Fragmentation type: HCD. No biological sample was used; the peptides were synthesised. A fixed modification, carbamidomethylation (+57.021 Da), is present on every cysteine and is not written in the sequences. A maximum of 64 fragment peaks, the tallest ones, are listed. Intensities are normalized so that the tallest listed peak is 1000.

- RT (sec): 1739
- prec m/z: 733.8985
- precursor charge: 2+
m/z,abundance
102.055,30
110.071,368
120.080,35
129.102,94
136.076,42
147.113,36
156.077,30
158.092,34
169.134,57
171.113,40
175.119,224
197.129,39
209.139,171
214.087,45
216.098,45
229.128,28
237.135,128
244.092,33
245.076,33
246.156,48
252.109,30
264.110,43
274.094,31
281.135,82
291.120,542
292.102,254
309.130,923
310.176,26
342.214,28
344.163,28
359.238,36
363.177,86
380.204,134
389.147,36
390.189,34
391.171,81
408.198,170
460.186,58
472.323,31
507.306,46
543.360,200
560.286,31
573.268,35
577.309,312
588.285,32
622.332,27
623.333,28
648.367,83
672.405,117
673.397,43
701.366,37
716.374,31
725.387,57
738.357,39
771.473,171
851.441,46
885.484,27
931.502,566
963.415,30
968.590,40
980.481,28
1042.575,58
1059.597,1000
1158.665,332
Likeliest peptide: GNHVKCVEALLAR
Reliability: very high
Modifications: only the fixed ones
Theoretical neutral mass: 1465.7824 Da
Matched intensity: 79%
Cleavages seen: 11 of 12
Neutral mass: 1465.782 Da
Residues whose order the peaks leave open: G1-N2
Annotated peaks:
102.055  immonium E
110.071  immonium H
158.092  y(1)-NH3
175.119  y(1)
209.139  internal-HV-CO
229.128  y(2)-NH3
237.135  internal-HV
246.156  y(2)
252.109  internal-NH
281.135  a(3)
291.120  b(3)-H2O
292.102  b(3)-NH3
309.130  b(3)
342.214  y(3)-NH3
359.238  y(3)
380.204  a(4)
389.147  internal-CVE
390.189  b(4)-H2O
391.171  b(4)-NH3
408.198  b(4)
460.186  internal-CVEA
472.323  y(4)
543.360  y(5)
648.367  y(11)^2
672.405  y(6)
725.387  parent-NH3^2
771.473  y(7)
931.502  y(8)
1042.575  y(9)-NH3
1059.597  y(9)
1158.665  y(10)